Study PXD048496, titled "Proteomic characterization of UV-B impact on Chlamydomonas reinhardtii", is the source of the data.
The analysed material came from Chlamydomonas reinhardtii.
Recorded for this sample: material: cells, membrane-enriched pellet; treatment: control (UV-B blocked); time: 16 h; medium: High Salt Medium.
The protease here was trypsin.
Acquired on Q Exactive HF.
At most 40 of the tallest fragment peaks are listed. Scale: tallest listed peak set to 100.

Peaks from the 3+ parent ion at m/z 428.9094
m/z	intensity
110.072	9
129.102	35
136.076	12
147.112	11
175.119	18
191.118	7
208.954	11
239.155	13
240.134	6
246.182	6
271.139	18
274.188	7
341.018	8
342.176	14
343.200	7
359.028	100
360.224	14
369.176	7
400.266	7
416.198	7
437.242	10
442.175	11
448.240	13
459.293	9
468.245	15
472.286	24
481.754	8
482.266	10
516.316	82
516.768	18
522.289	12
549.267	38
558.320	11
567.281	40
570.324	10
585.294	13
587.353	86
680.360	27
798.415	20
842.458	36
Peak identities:
147.112: y1 +K
246.182: y2 +V
360.224: y3 +N
459.293: y4 +V
516.316: y5 +G
587.353: y6 +A
585.294: b5
129.102: y1-H2O
343.200: y3-NH3
570.324: y6-NH3
369.176: b3-H2O
567.281: b5-H2O
680.360: b6-H2O
271.139: internal-GVN
342.176: internal-AGVN
Call: EEKPTLAGVNVK - 0.99
Modified residues: none
Formula: C56H97N15O19
Monoisotopic mass: 1283.7085 Da
Mass error: -1.7 ppm
Matched intensity: 47%
Bonds covered: 7 of 11
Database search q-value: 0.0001
Organism: Chlamydomonas reinhardtii
Precursor neutral mass: 1283.706 Da